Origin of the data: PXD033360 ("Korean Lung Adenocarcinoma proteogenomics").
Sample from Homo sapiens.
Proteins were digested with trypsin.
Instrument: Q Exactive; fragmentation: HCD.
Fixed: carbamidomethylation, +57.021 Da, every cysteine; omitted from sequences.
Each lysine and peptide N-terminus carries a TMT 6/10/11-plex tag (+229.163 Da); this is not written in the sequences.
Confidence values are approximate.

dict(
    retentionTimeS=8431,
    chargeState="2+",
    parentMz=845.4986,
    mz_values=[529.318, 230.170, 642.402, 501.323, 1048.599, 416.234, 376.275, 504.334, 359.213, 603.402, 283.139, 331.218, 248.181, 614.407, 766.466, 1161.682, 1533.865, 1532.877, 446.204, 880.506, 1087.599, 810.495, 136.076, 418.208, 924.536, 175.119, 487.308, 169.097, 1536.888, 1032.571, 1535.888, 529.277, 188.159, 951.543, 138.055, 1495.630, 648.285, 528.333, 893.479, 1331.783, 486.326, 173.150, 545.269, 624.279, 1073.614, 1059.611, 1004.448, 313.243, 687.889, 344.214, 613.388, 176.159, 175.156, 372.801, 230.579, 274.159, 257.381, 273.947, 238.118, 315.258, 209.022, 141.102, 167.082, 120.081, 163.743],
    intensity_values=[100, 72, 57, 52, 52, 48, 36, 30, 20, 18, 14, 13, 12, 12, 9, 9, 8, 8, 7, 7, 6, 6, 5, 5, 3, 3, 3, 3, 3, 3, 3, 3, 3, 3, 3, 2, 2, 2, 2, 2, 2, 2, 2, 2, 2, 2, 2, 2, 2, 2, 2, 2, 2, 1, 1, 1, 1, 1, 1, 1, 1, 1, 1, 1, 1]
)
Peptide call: EGIIPANYVQK
Assignment confidence: 99%
Mods: only the fixed ones; Error: -2.4 ppm; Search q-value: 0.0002; Precursor neutral mass: 1688.983 Da
Fragment annotation:
ion	m/z
y1	376.275
y2	504.334
y3	603.402
y4	766.466
y5	880.506
y6	951.543
y7	1048.599
y8	1161.682
y10	1331.783
b1	359.213
b2	416.234
b3	529.318
b4	642.402
b6	810.495
b7	924.536
b8	1087.599
y2-18	486.326
y2-17	487.308
a1	331.218
a3	501.323
a4	614.407
internal PA-28	141.102
internal PA	169.097
internal PAN	283.139
internal PANY	446.204
internal PANYV	545.269
Y immonium	136.076
tag ion	230.170